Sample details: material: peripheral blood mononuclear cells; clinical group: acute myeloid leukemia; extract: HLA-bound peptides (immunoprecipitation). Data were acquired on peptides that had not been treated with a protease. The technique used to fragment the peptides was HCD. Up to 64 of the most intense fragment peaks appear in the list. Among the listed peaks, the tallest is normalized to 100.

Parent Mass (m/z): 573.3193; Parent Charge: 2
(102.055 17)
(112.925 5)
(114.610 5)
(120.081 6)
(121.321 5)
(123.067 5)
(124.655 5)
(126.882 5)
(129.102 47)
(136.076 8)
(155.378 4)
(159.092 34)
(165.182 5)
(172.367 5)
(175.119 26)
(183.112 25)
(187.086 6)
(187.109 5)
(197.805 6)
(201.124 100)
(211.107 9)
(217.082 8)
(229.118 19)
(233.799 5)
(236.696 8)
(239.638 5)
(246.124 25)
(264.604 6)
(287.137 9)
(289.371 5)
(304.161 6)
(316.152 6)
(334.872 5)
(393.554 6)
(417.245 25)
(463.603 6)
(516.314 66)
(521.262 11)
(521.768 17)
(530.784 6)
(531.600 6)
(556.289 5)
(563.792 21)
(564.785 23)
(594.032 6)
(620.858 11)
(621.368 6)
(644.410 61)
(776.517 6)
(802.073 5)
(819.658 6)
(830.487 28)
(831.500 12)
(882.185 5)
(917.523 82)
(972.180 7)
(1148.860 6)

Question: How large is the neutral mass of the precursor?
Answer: In daltons, 1144.624, from (m/z − 1.00728) × 2.

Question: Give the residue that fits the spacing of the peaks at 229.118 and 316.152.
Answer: The step is 87.034; serine (S) has residue mass 87.032 and matches it.

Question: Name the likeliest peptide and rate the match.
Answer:
1) EVSWKVLER	0.99

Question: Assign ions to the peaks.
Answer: 175.119 y1, 304.161 y2, 417.245 y3, 516.314 y4, 644.410 y5, 830.487 y6, 917.523 y7, 229.118 b2, 316.152 b3, 287.137 y2-NH3, 211.107 b2-H2O, 102.055 a1, 201.124 a2, 187.109 internal VS, 159.092 immonium W